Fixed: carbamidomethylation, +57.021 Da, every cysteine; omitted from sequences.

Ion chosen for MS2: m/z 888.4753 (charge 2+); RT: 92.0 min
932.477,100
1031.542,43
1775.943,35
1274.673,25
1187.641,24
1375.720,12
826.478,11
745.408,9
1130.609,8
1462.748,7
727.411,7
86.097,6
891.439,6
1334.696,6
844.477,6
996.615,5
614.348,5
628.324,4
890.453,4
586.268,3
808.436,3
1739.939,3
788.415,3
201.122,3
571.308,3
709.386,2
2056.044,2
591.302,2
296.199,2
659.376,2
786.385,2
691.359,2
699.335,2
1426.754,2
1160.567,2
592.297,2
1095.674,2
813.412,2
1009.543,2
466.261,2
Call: VTLSTSGVVPMIDELSK
Reliability: 95%
Not ruled out: none
Modifications: none
Chemical formula: C77H134N18O27S
Intensity explained: 84%
Order not fixed by the main ion series: V1-T2, P10-I12, D13-K17
Identified fragments: imm. L/I (86.097), b2 (201.122), b3-H2O (296.199), b6-H2O (571.308), y5 (591.302), b7-H2O (628.324), internal PMIDEL (699.335), b8-H2O (727.411), b8 (745.408), y15^2+ (788.415), b9-H2O (826.478), b9 (844.477), y8 (932.477), y9 (1031.542), y10 (1130.609), y11 (1187.641), y12 (1274.673), y13 (1375.720), y14 (1462.748), prec (1775.943)

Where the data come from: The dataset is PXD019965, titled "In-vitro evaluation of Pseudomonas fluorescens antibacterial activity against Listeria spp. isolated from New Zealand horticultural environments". Taxon: Pseudomonas fluorescens. The sample: material: cells; medium: BHI broth; time: 24 h growth; extract: whole-cell lysate, tryptic digest. For digestion, trypsin was used. Instrument: TripleTOF 6600.